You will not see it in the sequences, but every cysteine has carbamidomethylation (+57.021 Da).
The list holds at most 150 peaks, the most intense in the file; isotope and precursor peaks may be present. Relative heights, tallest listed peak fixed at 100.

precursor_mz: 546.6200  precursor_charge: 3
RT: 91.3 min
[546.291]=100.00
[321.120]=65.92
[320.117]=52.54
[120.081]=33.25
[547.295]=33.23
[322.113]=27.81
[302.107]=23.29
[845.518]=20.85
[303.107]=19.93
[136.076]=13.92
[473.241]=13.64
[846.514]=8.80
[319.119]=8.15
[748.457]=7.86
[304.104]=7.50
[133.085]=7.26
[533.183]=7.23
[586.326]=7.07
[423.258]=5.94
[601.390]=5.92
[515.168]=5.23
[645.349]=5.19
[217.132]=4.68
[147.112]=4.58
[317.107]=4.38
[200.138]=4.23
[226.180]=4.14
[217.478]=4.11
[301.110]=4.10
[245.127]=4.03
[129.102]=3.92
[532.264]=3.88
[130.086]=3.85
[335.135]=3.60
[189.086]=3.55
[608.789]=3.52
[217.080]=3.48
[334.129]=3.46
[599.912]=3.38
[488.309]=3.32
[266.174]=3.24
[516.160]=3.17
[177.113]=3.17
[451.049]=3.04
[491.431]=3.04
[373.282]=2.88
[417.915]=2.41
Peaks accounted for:
- y1, 147.112
- y3, 373.282
- y4, 488.309
- y5, 601.390
- y6, 748.457
- y7, 845.518
- y7(2+), 423.258
- b2, 217.080
- b5, 533.183
- y1-H2O, 129.102
- y1-NH3, 130.086
- y11-H2O(2+), 645.349
- b5-H2O, 515.168
- b5-NH3, 516.160
- a2, 189.086
- internal NSD, 317.107
- internal DIFP, 473.241
- internal PFIDI, 586.326
- immonium F, 120.081
- y7 isotope, 846.514
Rank 1: DTNSDIFPFIDILK - secure
Monoisotopic mass: 1636.8348 Da; Precursor mass error: +2.0 ppm; Matched intensity: 27%; Bonds covered: 8 of 13; From protein: OmpA-related protein (PBR_2166, D8DWT8); Location: 453-466; Organism: Segatella baroniae

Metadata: Sample: Segatella baroniae B14. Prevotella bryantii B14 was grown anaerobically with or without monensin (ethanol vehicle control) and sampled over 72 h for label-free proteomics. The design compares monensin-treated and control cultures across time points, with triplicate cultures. Sample details: strain: B14; material: cells; medium: M2-B. The sample was digested using trypsin. Mass spectrometer: Q Exactive HF. Fragmentation method: HCD.